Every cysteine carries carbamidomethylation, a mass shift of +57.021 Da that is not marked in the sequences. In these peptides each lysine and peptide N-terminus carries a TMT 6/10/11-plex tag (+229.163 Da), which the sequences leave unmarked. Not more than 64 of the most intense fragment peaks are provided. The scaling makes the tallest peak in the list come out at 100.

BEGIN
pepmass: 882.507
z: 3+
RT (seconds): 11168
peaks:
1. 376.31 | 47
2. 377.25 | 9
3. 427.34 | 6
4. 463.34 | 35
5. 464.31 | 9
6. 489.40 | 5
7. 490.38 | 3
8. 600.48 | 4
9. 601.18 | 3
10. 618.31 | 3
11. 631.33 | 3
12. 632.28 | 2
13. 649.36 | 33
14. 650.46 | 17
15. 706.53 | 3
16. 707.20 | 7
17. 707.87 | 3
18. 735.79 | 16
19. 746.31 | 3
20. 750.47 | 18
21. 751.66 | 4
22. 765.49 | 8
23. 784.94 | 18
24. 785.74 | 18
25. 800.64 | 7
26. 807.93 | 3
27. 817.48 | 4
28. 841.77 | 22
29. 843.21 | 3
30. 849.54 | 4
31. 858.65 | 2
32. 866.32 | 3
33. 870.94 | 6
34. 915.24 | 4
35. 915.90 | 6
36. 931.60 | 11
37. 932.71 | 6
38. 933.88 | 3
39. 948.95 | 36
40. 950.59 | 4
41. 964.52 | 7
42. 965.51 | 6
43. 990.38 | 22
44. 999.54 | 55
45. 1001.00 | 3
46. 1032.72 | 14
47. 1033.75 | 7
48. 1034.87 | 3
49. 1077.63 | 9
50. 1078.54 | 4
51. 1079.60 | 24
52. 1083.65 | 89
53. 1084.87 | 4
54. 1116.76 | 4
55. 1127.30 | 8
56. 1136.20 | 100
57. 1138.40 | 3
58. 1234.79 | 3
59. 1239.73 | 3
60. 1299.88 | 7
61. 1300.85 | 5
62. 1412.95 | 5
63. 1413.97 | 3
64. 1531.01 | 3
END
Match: LSLADAMTPAVIGVIDVTWSK (prob. 99%)
Mods: only the fixed ones
Chemical formula: C115[13C]8H203N25[15N]2O34S
Calculated mass: 2644.4916 Da
Intensity explained: 53%
Species: Paratrimastix pyriformis
Ions assigned: 999.54: b18²⁺, 376.31: y1, 948.95: b17²⁺, 463.34: y2, 649.36: y3, 990.38: b18-H2O²⁺, 841.77: b15²⁺, 750.47: y4, 784.94: b14²⁺, 735.79: b13²⁺, 1032.72: b8, 931.60: b7, 377.25: y1 M+1, 464.31: y2 M+1, 1077.63: y7, 964.52: y6, 800.64: b6, 1033.75: b8 M+1, 1299.88: b11, 932.71: b7 M+1, 1412.95: b12, 1300.85: b11 M+1, 751.66: y4 M+1, 1078.54: y7 M+1, 849.54: y5, 631.33: y3-H2O, 1413.97: b12 M+1

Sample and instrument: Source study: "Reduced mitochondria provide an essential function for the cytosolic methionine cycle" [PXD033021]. Sample origin: Paratrimastix pyriformis. Conditions of this sample: material: cells; tmt channels: differential centrifugation subcellular fractions (LOPIT). The enzyme used for digestion was trypsin. The fragmentation method was CID, and the measurements were made on Orbitrap Fusion. The fragment scans are low resolution (about ±0.5 m/z).